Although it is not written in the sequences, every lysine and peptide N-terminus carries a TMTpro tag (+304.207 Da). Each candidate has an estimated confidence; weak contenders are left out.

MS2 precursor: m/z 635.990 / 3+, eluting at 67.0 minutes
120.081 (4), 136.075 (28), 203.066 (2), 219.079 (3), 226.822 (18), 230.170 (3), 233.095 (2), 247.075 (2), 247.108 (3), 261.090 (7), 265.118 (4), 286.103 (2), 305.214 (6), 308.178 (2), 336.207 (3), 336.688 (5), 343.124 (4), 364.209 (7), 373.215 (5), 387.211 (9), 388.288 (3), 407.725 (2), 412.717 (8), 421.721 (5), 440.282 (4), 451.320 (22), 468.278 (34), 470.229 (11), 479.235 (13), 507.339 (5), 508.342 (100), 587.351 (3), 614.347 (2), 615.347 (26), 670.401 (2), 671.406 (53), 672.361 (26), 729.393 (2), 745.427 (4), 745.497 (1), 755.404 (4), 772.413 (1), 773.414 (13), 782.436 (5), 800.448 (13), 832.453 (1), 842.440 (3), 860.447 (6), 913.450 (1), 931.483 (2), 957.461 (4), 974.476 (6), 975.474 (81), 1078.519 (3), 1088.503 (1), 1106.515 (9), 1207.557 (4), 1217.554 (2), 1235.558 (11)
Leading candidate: YFGTSDMEYGK, 99%
Calculated mass: 1904.9475 Da | Backbone bonds with an ion: 9 of 10 | Neutral mass: 1904.948 Da | Order taken from the database: G3-T4
What each peak is:
120.081,imm(F)
136.075,imm(Y)
203.066,internal SD
219.079,internal DM-CO
233.095,internal ME-CO
247.075,internal DM
261.090,internal ME
305.214,intact tag
336.207,y3^2
440.282,a1
451.320,y1
468.278,b1
508.342,y2
587.351,a2
615.347,b2
671.406,y3
755.404,b4-H2O
773.414,b4
782.436,y4-H2O
800.448,y4
832.453,a5
842.440,b5-H2O
860.447,b5
931.483,y5
957.461,b6-H2O
975.474,b6
1078.519,a7
1088.503,b7-H2O
1106.515,b7
1207.557,a8
1217.554,b8-H2O
1235.558,b8

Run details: enzyme=trypsin. Acquisition instrument: Orbitrap Fusion Lumos.